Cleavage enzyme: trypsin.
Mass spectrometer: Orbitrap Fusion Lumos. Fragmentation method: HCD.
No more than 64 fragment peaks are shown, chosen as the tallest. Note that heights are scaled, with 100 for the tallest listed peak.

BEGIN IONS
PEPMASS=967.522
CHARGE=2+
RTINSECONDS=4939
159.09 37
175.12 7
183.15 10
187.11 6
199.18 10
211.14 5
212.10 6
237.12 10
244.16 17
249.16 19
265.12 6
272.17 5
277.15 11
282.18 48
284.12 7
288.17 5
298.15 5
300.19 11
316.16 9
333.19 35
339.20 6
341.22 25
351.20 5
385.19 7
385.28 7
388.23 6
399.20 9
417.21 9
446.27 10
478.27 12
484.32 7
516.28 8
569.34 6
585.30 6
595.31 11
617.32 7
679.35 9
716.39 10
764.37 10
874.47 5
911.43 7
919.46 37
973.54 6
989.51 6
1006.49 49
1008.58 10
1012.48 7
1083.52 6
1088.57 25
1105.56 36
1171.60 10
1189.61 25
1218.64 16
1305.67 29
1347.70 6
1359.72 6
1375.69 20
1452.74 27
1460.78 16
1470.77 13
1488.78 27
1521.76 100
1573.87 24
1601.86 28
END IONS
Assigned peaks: 333.19 -> y2 | 446.27 -> y3 | 1218.64 -> y10 | 569.34 -> b5 | 874.47 -> b8 | 973.54 -> b9 | 1088.57 -> b10 | 1189.61 -> b11 | 595.31 -> b11^2 | 1375.69 -> b12 | 1488.78 -> b13 | 1601.86 -> b14 | 316.16 -> y2-17 | 1347.70 -> y11-18 | 1460.78 -> y12-18 | 1573.87 -> y13-18 | 478.27 -> b9-18^2 | 1171.60 -> b11-18 | 679.35 -> b12-18^2 | 1470.77 -> b13-18 | 159.09 -> Imm-W
Proposed peptides:
- RGELLFGTVDTWLIWK, confident
Modifications: none
Molecular formula: C93H140N22O23
Calculated mass: 1933.0462 Da
Matched intensity: 36%
Residues the ladder does not order: R1-L5, G7-T8, W15-K16